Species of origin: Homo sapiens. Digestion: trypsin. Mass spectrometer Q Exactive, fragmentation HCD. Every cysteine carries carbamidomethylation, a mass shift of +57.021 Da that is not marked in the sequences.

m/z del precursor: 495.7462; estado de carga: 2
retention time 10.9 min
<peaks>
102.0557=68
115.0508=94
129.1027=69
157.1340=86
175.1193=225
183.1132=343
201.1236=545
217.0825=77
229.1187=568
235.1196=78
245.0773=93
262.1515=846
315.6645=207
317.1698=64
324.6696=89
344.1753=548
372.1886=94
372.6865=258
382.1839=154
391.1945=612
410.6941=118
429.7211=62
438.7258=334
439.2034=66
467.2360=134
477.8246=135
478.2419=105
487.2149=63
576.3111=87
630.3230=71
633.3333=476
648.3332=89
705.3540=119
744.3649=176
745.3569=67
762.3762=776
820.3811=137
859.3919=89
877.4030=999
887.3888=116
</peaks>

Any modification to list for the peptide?
Yes, report a diglycine remnant of ubiquitin on K4.

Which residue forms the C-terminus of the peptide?
Arginine, written R.

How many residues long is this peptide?
Number of residues: 7.

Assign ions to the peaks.
102.0557 -> E immonium | 175.1193 -> y1 | 201.1236 -> a2 | 217.0825 -> internal-ES | 229.1187 -> b2 | 245.0773 -> internal-DE | 262.1515 -> y2 | 317.1698 -> y4²⁺ | 372.1886 -> internal-EK[GG] | 372.6865 -> y5-H2O²⁺ | 391.1945 -> y3 | 439.2034 -> y6²⁺ | 487.2149 -> internal-DEK[GG] | 633.3333 -> y4 | 744.3649 -> y5-H2O | 762.3762 -> y5 | 859.3919 -> y6-H2O | 877.4030 -> y6

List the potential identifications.
LDEK[GG]ESR
Confidence in the match: high

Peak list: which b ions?
b2.